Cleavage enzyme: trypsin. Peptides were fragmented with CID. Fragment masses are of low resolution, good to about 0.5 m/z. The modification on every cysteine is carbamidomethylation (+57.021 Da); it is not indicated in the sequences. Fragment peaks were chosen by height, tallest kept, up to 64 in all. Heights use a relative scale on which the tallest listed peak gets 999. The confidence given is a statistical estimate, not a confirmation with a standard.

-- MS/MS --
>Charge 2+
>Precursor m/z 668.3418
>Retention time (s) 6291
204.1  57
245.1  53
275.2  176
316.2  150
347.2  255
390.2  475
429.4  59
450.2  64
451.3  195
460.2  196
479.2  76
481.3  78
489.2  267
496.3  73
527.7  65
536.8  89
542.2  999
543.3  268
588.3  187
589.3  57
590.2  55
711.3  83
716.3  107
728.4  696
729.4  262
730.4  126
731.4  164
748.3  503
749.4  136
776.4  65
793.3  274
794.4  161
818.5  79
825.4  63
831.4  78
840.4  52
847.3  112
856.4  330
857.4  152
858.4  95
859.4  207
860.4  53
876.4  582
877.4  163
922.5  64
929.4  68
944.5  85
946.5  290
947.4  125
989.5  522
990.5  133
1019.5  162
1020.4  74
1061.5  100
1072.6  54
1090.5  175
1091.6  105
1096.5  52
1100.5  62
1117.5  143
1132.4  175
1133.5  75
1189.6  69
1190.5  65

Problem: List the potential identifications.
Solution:
1. AFQLQQMVDAGK [99%]

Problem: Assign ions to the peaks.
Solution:
876.4	y8
989.5	y9
748.3	y7
390.2	y4
946.5	b8
489.2	y5
347.2	b3
859.4	y8-NH3
460.2	b4
588.3	b5
275.2	y3
1132.4	b10
731.4	y7-NH3
877.4	y8 isotope
1117.5	y10
749.4	y7 isotope
990.5	y9 isotope
947.4	b8 isotope
847.3	b7
716.3	b6
1061.5	b9
1133.5	b10 isotope
1189.6	b11
929.4	b8-NH3
1100.5	y10-NH3
204.1	y2
589.3	b5 isotope
860.4	y8-NH3 isotope

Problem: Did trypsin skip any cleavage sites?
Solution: No.

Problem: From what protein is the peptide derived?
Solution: histidine kinase (B9G79_10630, A0A1Z3N946, Bdellovibrio bacteriovorus), residues 303 to 314.

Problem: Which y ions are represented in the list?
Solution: y2, y3, y4, y5, y7, y8, y9 and y10.

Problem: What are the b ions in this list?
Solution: b3, b4, b5, b6, b7, b8, b9, b10 and b11.